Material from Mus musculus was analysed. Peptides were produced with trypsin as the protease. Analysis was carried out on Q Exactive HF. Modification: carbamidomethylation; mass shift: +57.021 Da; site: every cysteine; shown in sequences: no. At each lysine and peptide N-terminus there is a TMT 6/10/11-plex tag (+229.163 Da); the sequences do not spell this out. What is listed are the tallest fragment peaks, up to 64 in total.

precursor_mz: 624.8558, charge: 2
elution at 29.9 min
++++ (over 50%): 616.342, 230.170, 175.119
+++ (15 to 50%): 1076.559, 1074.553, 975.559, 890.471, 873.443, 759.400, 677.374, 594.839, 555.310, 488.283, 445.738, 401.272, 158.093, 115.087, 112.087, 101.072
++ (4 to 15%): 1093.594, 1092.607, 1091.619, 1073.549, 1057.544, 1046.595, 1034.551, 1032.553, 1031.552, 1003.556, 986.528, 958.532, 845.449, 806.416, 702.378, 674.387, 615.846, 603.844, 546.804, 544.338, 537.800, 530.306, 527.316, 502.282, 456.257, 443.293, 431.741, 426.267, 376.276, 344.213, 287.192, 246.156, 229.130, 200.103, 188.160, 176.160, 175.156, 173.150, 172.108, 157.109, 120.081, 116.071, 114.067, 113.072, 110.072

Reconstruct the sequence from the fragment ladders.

Charge 2+ and m/z 624.8558 put the neutral mass of the precursor at 1247.697 Da.

y ladder, read from the C-terminal end, beginning with water plus a proton (19.018):
y1 175.119: +156.101 = R
y2 246.156: +71.037 = A
y? 530.306: +284.150 = a gap, perhaps Q + R
y? 677.374: +147.068 = F
y? 806.416: +129.042 = E
How far from the last y ion to MH+? 442.29 = a gap, perhaps G + R, or N + V, after taking off the terminal +229.16

From the N-terminus, the b series, with one proton (1.007) as its origin:
b1 287.192: +286.185 = G with the terminal +229.16
b2 443.293: +156.101 = R
b? 890.471: +447.178 = a gap of unknown composition
b? 1003.556: +113.085 = L/I
Subtracting water and the last b ion from MH+: 227.14 = a gap, perhaps A + R, or L/I + N, or Q + V

Given the precursor mass, the b ion at 890.471 and the y ion at 530.306 break bonds that are 171.07 apart: a gap, perhaps G + N

Partial sequence: GREF[gap 171.07]LAR. Each L may be isoleucine.

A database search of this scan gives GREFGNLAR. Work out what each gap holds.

Gap 171.07 -> GN (171.064)
Peptide mass: 1247.694 Da (calculated).

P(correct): 99%
Assignments:
175.12 → y1
616.34 → precursor-NH3^2
230.17 → tag ion
873.44 → b6-NH3
158.09 → y1-NH3
445.74 → b6^2
975.56 → a7
677.37 → y6
555.31 → b3-NH3
890.47 → b6
759.40 → b5-NH3
112.09 → immonium R-NH3
120.08 → immonium F
806.42 → y7
702.38 → b4-NH3
229.13 → y2-NH3
287.19 → b1
502.28 → b7^2
986.53 → b7-NH3
530.31 → y5
537.80 → b8^2
246.16 → y2
1003.56 → b7
544.34 → a3
426.27 → b2-NH3
157.11 → y1-H2O
456.26 → y4-NH3
443.29 → b2
615.85 → precursor-H2O^2